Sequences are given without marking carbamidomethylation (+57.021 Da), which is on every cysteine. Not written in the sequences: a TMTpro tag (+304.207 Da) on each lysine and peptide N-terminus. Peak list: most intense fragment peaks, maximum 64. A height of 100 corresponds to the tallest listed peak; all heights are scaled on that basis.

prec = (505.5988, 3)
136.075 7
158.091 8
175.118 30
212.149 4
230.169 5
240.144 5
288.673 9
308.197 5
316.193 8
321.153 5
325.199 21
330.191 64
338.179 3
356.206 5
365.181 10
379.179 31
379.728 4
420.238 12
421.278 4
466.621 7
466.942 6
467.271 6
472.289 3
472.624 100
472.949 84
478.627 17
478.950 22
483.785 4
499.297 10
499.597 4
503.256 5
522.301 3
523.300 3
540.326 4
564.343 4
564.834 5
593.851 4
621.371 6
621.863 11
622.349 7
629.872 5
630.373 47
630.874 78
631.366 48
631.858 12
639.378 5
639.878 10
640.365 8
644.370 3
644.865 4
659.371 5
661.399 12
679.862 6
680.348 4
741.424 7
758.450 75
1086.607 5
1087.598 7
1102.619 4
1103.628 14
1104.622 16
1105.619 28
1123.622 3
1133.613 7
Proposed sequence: DRT(ph)PPLLYR
ID confidence: toss-up, 50%
Alternative assignments: DRT(ph)PPILYR (toss-up, 50%)
Mass alone cannot separate the I and L versions.
Precursor neutral mass: 1513.775 Da
Explained peaks for the leading candidate: 136.075: imm(Y) | 158.091: y1-NH3 | 175.118: y1 | 288.673: b2++ | 308.197: internal PPL | 321.153: y2-NH3 | 330.191: b3-H3PO4++ | 338.179: y2 | 379.179: b3++ | 379.728: y6++ | 420.238: b1 | 421.278: internal PPLL | 483.785: b6-H3PO4++ | 499.297: y8-H3PO4++ | 499.597: precursor-H2O+++ | 540.326: b7-H3PO4++ | 564.343: y4 | 644.370: y5-NH3 | 659.371: b3-H3PO4 | 661.399: y5 | 741.424: y6-NH3 | 758.450: y6

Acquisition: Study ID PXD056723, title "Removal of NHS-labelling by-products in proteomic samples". The study's record names Homo sapiens and Bos taurus. The study develops a post-labelling treatment to reverse over-labelling of serine, threonine and tyrosine residues by NHS-ester isobaric (TMT) reagents, aiming to improve identification and quantitation. A BSA/casein digest was treated with methanol, ammonium hydroxide, hydroxylamine or methylamine, and TMTpro-labelled Expi293 human cell peptides were quenched with Tris, hydroxylamine or methylamine, then pooled and phospho-enriched to test compatibility with phosphopeptides. Digestion protease: trypsin. Spectra were acquired by HCD fragmentation; the instrument was Orbitrap Ascend.